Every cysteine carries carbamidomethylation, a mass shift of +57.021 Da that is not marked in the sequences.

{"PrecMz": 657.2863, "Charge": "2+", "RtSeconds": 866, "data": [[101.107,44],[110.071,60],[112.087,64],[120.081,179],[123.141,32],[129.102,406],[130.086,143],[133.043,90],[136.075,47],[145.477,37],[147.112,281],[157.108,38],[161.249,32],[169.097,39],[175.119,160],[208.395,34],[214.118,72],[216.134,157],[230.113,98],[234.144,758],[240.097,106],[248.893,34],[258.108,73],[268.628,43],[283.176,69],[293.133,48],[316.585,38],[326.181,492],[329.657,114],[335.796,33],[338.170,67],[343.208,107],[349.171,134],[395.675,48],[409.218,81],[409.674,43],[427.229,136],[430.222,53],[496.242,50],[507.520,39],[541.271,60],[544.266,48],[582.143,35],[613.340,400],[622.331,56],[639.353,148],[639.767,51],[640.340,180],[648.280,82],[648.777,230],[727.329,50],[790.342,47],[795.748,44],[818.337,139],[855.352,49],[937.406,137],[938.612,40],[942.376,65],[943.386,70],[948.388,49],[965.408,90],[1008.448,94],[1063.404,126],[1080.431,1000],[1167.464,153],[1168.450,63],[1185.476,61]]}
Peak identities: 101.11 = immonium K; 112.09 = immonium R-NH3; 120.08 = immonium F; 129.10 = y1-H2O; 130.09 = y1-NH3; 133.04 = immonium C(cam); 147.11 = y1; 216.13 = y2-H2O; 234.14 = y2; 329.66 = b5²⁺; 349.17 = y3; 409.67 = b6²⁺; 430.22 = b3; 496.24 = y4; 544.27 = b4; 648.28 = precursor-H2O²⁺; 648.78 = precursor-NH3²⁺; 790.34 = a6; 818.34 = b6; 937.41 = a7; 948.39 = b7-NH3; 965.41 = b7; 1063.40 = b8-NH3; 1080.43 = b8; 1167.46 = b9
Assignment: RLCNNCFDSK (confidence 0.90)
Formula: C52H84N18O18S2; Precursor mass error: -5.5 ppm; Bond coverage: 7 of 9; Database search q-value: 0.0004; Protein: Testin-like (LOC116301241, A0A6P8IHD7); Measured neutral mass: 1312.558 Da

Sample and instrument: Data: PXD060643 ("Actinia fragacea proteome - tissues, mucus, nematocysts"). The sample was obtained from Actinia fragacea. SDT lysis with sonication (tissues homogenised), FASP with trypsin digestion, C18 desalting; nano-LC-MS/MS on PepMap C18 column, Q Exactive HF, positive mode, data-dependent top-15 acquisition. Sample conditions: material: nematocysts; extract: SDT buffer protein extract, trypsin digest. Proteins were cut into peptides with trypsin. What were the spectra measured on? Q Exactive HF.